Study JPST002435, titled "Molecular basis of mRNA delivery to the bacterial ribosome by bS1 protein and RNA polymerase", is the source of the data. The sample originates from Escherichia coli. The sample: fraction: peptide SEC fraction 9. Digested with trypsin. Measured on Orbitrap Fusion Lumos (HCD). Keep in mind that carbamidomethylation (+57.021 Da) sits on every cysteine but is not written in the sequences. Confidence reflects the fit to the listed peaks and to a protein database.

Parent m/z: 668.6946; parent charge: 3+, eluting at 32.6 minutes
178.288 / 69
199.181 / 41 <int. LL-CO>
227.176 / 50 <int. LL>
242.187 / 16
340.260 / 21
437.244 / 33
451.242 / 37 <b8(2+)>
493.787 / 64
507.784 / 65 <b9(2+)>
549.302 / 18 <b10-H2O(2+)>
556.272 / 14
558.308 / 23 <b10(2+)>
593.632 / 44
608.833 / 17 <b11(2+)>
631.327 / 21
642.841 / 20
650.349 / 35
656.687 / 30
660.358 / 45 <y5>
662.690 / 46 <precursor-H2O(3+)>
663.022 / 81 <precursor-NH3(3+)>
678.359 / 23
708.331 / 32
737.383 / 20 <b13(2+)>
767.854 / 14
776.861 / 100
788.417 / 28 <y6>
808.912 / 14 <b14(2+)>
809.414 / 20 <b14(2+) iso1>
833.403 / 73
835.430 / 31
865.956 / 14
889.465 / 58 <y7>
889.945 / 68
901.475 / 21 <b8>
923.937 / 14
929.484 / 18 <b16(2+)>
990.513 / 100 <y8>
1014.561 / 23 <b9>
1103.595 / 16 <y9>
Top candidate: SGTRKEELLTTQEE(+14.02)LQK (medium, 80%); or SGTRKEELLTTQE(+14.02)ELQK (very low, 5%)
From protein: Transcription termination factor Rho (rho, P0AG32)
Position in protein: 363-379
Taxon: Escherichia coli
Neutral mass: 2003.062 Da